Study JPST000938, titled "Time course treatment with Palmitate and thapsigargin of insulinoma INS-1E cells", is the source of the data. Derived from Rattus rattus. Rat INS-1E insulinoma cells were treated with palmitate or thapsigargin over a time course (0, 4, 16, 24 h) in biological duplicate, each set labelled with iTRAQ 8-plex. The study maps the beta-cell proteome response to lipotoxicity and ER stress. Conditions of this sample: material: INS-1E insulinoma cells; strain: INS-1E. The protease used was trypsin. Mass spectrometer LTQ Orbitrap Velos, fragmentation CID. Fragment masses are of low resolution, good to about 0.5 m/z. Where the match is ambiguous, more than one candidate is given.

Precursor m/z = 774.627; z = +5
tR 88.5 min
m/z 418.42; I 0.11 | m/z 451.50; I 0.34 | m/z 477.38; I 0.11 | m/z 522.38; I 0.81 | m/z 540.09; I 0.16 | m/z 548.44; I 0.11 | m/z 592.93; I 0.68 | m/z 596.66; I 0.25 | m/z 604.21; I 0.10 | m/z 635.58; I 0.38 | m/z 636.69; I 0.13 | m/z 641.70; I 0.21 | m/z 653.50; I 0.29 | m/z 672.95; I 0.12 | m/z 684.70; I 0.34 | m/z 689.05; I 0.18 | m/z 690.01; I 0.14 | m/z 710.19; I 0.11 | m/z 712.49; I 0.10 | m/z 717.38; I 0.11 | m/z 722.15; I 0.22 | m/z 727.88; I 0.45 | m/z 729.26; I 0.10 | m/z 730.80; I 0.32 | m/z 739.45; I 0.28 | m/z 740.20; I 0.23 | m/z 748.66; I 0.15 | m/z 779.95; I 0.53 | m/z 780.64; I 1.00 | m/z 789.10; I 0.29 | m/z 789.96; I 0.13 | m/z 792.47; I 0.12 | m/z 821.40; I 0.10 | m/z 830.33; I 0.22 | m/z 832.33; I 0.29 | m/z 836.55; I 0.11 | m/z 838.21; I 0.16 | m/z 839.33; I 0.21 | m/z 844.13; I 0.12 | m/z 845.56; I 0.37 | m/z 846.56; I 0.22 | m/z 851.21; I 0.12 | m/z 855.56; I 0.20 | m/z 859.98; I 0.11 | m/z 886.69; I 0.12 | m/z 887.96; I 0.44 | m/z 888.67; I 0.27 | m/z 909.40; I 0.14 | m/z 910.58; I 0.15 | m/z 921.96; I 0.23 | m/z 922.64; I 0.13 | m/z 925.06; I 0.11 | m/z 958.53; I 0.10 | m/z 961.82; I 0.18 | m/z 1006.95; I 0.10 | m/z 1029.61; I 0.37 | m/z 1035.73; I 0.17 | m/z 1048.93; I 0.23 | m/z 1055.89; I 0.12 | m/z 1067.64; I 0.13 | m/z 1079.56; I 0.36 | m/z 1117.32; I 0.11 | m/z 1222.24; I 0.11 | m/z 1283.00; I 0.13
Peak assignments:
  451.50 y1
  522.38 y2
  635.58 y3
  748.66 y4
  922.64 y6
  961.82 y14²⁺
  684.70 y15³⁺
  1283.00 y20²⁺
  1055.89 y26³⁺
  418.42 b1
  1079.56 b8
  477.38 a2
  845.56 b6-H2O or b14²⁺
  636.69 y3 M+1
Top hit: (itraq8)-LSTVASTDILATVLEEM(ox)PPFPERESSILAK(itraq8) [very strong, 99%]
Elemental formula: C158[13C]14H286N40[15N]2O55S | Calculated monoisotopic mass: 3868.1005 Da | Explained intensity: 25% | Bond coverage: 11 of 29 | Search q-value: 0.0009